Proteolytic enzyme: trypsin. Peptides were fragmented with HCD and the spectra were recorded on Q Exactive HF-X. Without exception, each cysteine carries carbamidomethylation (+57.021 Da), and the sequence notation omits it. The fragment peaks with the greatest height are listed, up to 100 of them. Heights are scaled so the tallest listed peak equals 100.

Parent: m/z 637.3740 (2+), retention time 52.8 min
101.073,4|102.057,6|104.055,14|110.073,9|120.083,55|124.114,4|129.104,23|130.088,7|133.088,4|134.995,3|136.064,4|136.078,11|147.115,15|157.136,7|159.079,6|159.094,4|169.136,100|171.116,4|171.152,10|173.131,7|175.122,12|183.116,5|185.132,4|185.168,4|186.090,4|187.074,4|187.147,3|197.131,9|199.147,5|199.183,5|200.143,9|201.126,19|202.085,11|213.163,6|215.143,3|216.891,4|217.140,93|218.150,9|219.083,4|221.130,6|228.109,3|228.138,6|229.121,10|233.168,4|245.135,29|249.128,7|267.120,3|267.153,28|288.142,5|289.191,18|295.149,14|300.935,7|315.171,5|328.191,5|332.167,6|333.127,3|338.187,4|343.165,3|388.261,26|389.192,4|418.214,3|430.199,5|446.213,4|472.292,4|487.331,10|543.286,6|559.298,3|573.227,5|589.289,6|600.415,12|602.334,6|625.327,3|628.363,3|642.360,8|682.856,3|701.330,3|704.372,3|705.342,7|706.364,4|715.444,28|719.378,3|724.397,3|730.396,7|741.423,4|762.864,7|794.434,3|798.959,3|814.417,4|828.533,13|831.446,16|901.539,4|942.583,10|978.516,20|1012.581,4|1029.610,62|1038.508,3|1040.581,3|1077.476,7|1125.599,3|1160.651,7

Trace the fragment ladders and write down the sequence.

The precursor m/z of 637.3740 at charge 2+ translates to a neutral mass of 1272.733 Da.

With water plus a proton (19.018) as the starting point, the y ladder from the C-terminus reads:
y1 147.115: +128.097 = K
y2 218.150: +71.035 = A
y3 289.191: +71.041 = A
y4 388.261: +99.070 = V
y5 487.331: +99.070 = V
y6 600.415: +113.084 = L/I
y7 715.444: +115.029 = D
y8 828.533: +113.089 = L/I
y9 942.583: +114.050 = N
y10 1029.610: +87.027 = S
y11 1160.651: +131.041 = M
What is left from the last y ion to MH+: 113.09 = L/I

Reading the b ions from the N-terminus, with a proton (1.007) as the start:
b2 245.135: +244.128 = a gap, perhaps F + P, or L/I + M
b3 332.167: +87.032 = S
b4 446.213: +114.046 = N
b5 559.298: +113.085 = L/I

The match is the peptide LMSNLDLVVAAK. Its calculated mass is 1272.711 Da. The steps do not tell L from I, so the letters chosen there are not shown by the ladders.

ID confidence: 0.99
Peak assignments: 147.115: y1 +K, 218.150: y2 +A, 289.191: y3 +A, 388.261: y4 +V, 487.331: y5 +V, 600.415: y6 +L, 715.444: y7 +D, 828.533: y8 +L, 942.583: y9 +N, 1029.610: y10 +S, 1160.651: y11 +M, 245.135: b2 +LM, 332.167: b3 +S, 446.213: b4 +N, 559.298: b5 +L, 129.104: y1-H2O, 130.088: y1-NH3, 200.143: y2-H2O, 201.126: y2-NH3, 1012.581: y10-NH3, 217.140: a2, 418.214: a4, 628.363: precursor-H2O++, 315.171: internal-SNL, 328.191: internal-DLV, 333.127: internal-MSN, 343.165: internal-NLD, 430.199: internal-SNLD, 104.055: imm(M)
Likely co-fragmented peptide: FFFTQNALER/2 at m/z 636.83, with 175.122: y1, 295.149: b2, 602.334: y5, 730.396: y6, 831.446: y7, 978.516: y8